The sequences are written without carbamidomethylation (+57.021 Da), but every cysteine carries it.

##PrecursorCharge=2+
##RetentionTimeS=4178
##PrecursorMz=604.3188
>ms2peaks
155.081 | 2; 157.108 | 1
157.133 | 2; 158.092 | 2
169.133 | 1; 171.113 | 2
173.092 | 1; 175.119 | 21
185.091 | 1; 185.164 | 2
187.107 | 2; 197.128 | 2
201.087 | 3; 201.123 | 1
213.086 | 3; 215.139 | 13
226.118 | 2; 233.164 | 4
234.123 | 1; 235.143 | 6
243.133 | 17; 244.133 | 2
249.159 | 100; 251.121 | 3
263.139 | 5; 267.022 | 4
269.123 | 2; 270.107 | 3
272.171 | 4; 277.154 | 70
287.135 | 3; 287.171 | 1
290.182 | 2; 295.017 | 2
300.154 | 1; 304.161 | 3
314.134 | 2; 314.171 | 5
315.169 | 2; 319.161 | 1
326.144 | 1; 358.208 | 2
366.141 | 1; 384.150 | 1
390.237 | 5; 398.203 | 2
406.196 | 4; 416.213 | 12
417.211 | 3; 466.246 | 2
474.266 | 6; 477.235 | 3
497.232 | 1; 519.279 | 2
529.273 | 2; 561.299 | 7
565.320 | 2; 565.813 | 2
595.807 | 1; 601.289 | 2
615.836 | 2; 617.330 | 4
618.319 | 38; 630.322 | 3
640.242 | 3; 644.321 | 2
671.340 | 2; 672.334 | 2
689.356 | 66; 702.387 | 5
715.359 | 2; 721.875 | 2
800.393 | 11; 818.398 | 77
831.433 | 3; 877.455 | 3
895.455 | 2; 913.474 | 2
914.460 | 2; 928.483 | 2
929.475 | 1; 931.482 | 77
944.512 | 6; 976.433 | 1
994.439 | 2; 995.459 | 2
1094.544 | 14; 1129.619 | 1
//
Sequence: IYIEAGSGIER (very high, 99%)
Modified residues: none
Molecular formula: C53H86N14O18
Calculated monoisotopic mass: 1206.6245 Da
Share of listed intensity explained: 80%
Measured neutral mass: 1206.623 Da
What each peak is:
175.12,y1
304.16,y2
474.27,y4
561.30,y5
618.32,y6
689.36,y7
818.40,y8
931.48,y9
466.25,y9^2
1094.54,y10
277.15,b2
390.24,b3
519.28,b4
157.11,y1-18
158.09,y1-17
287.14,y2-17
601.29,y6-17
671.34,y7-18
672.33,y7-17
800.39,y8-18
913.47,y9-18
914.46,y9-17
249.16,a2
595.81,parent-17^2
171.11,int(GI)
173.09,int(EA-28)
201.09,int(EA)
215.14,int(IE-28)
243.13,int(IE)
300.15,int(GIE)
314.17,int(IEA)
406.20,int(YIE)
477.24,int(YIEA)

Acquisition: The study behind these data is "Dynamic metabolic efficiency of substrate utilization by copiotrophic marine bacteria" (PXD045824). The study's record names Alteromonas macleodii and Ruegeria pomeroyi DSS-3. Sample details: strain: DSS-3; material: cells; medium: acetate. Proteins were subjected to digestion with trypsin. Recorded on Orbitrap Fusion.